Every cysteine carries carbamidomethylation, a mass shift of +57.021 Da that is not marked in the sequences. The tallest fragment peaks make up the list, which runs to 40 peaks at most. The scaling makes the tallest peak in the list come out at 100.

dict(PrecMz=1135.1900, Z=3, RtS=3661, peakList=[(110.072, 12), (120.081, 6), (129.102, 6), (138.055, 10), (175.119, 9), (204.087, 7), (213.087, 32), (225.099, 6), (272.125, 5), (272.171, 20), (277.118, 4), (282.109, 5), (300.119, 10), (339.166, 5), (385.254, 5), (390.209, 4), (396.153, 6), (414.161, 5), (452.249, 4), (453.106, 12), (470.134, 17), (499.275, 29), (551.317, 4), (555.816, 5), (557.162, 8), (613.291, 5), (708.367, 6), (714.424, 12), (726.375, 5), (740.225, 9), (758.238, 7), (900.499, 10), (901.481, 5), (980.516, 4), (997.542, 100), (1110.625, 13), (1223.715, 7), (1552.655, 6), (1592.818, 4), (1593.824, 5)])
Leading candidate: CNPDSNSANCLEEKGPMFELLPGESNKIPR (confidence 90%)
Modified residues: only the fixed ones
Molecular formula: C142H227N41O50S3
Theoretical neutral mass: 3402.5643 Da
Bonds covered: 7 of 29
Neutral mass: 3402.548 Da
Order not shown by the fragments: C1-E19, P22-E24, S25-K27
Ions assigned: 120.081 imm(F); 175.119 y1; 213.087 int(PD); 272.171 y2; 277.118 int(FE); 282.109 int(PDS-H2O); 300.119 int(PDS); 385.254 y3; 414.161 int(NPDS); 470.134 b4-NH3; 499.275 y9^2; 555.816 y10^2; 557.162 b5-NH3; 613.291 int(PGESNK); 714.424 y6; 758.238 b7-NH3; 980.516 y9-NH3; 997.542 y9; 1110.625 y10; 1223.715 y11

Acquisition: Source species: Homo sapiens. PBMC culture supernatant proteins digested and analysed by high-resolution LC-MS/MS on a Q Exactive. The sample: material: PBMC culture supernatant; treatment: inflammatory stimulation plus dexamethasone; method: Q Exactive LC-MS/MS. Protein cleavage by trypsin. Fragmentation technique: HCD.